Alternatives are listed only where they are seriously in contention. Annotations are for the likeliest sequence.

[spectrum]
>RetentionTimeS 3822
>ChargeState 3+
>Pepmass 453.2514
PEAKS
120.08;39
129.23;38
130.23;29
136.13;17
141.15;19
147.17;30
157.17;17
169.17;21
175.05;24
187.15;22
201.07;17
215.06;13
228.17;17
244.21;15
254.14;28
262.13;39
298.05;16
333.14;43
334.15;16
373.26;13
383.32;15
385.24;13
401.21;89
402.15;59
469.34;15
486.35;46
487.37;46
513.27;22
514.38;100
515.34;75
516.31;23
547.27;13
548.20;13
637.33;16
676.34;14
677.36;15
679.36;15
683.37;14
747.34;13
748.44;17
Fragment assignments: 120.08 [F immonium]; 129.23 [a1 or y1-H2O]; 147.17 [y1]; 201.07 [b3^2]; 254.14 [b2]; 262.13 [y2]; 333.14 [y3]; 373.26 [a3]; 401.21 [b3]; 486.35 [a4]; 513.27 [b9^2]; 514.38 [b4]; 547.27 [y5]; 676.34 [y6]; 747.34 [y7]
Hits:
#1 RPFLPAETLADK (prob. 99%)
PTMs: none; Molecular formula: C62H100N16O18; Explained intensity: 49%; Bond coverage: 9 of 11; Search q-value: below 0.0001; Protein match: Uncharacterized protein (AB1Y20_021749, A0AB34JN38); Position in protein: 154-165; Order taken from the database: R1-P2, T8-L9

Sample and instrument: This sample is of Prymnesium parvum origin. Recorded for this sample: strain: 12B1; material: lyophilized cell pellet; extract: tryptic peptides (urea/SDS lysate). Protease used: trypsin. Data were collected with HCD fragmentation on Orbitrap Fusion. The fragment scans are low resolution (about ±0.5 m/z).